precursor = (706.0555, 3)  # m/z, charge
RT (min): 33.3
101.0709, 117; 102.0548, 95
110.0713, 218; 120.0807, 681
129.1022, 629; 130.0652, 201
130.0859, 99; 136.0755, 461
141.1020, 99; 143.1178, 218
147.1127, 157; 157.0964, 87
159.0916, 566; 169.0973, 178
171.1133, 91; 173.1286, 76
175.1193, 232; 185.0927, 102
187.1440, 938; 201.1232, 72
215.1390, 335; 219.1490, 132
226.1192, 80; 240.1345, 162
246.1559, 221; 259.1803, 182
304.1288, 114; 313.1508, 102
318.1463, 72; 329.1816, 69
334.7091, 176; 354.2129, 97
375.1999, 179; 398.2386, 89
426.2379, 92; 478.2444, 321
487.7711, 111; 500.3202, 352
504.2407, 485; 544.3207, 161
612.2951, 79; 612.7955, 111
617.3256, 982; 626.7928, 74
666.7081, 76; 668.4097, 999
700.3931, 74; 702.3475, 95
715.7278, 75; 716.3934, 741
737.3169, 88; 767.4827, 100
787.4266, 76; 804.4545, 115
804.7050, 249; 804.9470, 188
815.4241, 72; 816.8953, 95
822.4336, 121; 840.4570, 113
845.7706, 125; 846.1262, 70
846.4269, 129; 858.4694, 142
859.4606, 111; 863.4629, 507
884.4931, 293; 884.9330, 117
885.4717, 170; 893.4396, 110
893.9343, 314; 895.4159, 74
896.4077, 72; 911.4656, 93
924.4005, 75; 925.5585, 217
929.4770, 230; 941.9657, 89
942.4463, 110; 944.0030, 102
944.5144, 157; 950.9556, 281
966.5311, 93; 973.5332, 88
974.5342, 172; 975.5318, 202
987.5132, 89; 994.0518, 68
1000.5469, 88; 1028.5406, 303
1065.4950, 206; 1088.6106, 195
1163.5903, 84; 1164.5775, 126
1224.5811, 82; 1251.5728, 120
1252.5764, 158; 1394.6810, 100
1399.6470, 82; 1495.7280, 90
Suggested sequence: SPAGIFELGGVYGTVPAPQKK (confident, 99%)
Formula: C98H154N24O28
Theoretical neutral mass: 2115.1364 Da
Intensity explained: 31%
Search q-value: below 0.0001
Source protein: L,D-TPase catalytic domain-containing protein (Amuc_0966, B2UQR3)
Location: 96-116
Taxon: Akkermansia muciniphila
Measured neutral mass: 2115.145 Da
Annotation: y1 +K 147.11, y4 +PQK 500.32, y6 +PA 668.41, y6++ 334.71, y7 +V 767.48, y9 +GT 925.56, y10 +Y 1088.61, y19++ 966.53, b2 +SP 185.09, b4 +AG 313.15, b5 +I 426.24, b7 +FE 702.35, b8 +L 815.42, b10 +GG 929.48, b11 +V 1028.54, y1-H2O 129.10, y1-NH3 130.09, b10-H2O 911.47, a2 157.10, a5 398.24, a11 1000.55, int(PAG) 226.12, int(PQK) 354.21, Q immonium 101.07, E immonium 102.05, F immonium 120.08, Y immonium 136.08
Probably mixed in: TLNPGHTTEGGWFVLEEAR [z=3] - y1 175.12, b2 215.14, y2 246.16, b3 329.18, y3 375.20, y4 504.24, y5 617.33, y6 716.39, y7 863.46, b11 1065.50, y10 1163.59, b12 1251.57

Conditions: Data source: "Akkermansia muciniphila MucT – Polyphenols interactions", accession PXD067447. Organism of origin: Akkermansia muciniphila ATCC BAA-835. The sample: strain: MucT (ATCC BAA-835); material: cells; medium: basal medium; treatment: vehicle control; time: 21 h. Proteolysis: trypsin. The spectra come from Orbitrap Exploris 480, and fragmentation was by HCD.